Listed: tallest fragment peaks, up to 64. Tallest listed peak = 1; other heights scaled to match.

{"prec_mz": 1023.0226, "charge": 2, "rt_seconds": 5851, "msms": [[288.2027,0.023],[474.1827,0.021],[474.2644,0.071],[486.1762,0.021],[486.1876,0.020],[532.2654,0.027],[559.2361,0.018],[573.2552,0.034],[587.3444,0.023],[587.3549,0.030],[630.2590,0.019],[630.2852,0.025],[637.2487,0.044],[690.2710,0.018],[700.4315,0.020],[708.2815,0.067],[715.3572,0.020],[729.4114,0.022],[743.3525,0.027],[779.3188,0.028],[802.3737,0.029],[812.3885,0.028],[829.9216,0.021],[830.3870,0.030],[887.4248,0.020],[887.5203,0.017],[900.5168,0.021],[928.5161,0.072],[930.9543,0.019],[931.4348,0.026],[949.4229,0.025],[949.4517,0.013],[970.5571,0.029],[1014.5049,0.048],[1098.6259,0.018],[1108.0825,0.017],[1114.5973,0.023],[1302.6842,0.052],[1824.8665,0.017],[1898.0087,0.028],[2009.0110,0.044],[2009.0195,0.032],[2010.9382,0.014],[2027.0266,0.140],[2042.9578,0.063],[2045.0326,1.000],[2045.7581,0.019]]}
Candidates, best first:
#1 LASDADGLSTWNNLLADLR, probability 99%
PTMs: none | Molecular formula: C88H141N25O31 | Calculated monoisotopic mass: 2044.0225 Da | Matched intensity: 64% | Backbone bonds with an ion: 12 of 18 | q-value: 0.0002
Annotated peaks: 288.2027 -> y2 +LR, 474.2644 -> y4 +AD, 587.3549 -> y5 +L, 700.4315 -> y6 +L, 928.5161 -> y8 +NN, 1114.5973 -> y9 +W, 1302.6842 -> y11 +ST, 829.9216 -> y15^2, 887.4248 -> y16^2 +D, 930.9543 -> y17^2 +S, 573.2552 -> b6, 743.3525 -> b8 +GL, 830.3870 -> b9 +S, 931.4348 -> b10 +T, 812.3885 -> b9-H2O, 715.3572 -> a8, 1014.5049 -> precursor-NH3^2, 2045.0326 -> precursor

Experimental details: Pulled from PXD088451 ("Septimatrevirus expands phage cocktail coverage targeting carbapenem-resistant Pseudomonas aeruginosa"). Proteins were subjected to digestion with trypsin. Run on timsTOF HT.